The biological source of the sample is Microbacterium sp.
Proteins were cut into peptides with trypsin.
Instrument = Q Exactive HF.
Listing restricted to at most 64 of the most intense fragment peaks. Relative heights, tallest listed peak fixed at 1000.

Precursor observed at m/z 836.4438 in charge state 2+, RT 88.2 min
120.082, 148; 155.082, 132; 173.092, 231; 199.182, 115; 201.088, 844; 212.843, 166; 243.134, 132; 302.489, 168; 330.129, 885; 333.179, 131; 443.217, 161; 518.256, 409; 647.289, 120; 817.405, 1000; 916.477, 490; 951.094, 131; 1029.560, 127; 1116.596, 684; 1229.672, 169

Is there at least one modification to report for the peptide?
None.

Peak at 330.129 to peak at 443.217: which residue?
The gap is 113.088, which matches leucine or isoleucine (L/I), residue mass 113.084.

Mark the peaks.
m/z 817.405: y(8)
m/z 330.129: b(3)
m/z 201.088: b(2)
m/z 1116.596: y(11)
m/z 916.477: y(9)
m/z 518.256: y(5)
m/z 173.092: a(2)
m/z 1229.672: y(12)
m/z 443.217: b(4)
m/z 243.134: internal-EI
m/z 333.179: y(3)
m/z 1029.560: y(10)
m/z 647.289: y(6)

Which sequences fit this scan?
AEEILSLVGLEGQGEK
Confidence: 0.99

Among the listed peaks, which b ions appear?
b2, b3 and b4.